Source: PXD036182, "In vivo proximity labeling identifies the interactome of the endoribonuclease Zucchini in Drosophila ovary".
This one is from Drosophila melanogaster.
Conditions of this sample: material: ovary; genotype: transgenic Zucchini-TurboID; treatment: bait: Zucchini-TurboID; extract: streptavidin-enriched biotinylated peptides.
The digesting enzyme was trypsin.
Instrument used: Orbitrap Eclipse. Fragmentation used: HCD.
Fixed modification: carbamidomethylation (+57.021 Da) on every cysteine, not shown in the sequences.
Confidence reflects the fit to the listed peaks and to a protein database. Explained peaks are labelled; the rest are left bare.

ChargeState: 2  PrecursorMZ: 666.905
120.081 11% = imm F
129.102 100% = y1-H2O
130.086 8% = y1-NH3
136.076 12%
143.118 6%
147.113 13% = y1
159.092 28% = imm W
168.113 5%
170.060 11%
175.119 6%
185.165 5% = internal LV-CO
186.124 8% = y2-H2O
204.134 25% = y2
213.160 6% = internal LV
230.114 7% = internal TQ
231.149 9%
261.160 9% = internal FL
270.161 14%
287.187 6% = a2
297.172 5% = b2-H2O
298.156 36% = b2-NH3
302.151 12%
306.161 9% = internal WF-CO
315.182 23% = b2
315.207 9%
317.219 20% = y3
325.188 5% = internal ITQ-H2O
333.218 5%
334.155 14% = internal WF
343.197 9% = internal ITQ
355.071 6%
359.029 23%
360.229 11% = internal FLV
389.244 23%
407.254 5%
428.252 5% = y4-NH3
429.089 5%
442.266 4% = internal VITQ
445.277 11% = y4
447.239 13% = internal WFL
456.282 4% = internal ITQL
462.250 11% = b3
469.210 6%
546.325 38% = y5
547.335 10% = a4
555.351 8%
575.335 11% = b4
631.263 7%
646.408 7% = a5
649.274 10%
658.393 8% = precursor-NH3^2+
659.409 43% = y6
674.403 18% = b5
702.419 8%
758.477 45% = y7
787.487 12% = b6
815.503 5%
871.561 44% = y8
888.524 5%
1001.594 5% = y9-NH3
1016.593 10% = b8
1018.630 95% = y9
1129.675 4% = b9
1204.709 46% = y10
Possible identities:
1. KWFLVITQLGK [high, 99%]
Elemental formula: C66H105N15O14
Intensity explained: 80%
Bond coverage: 10 of 10
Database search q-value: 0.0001
Species: Drosophila melanogaster
Precursor neutral mass: 1331.795 Da
Order not fixed by the main ion series: none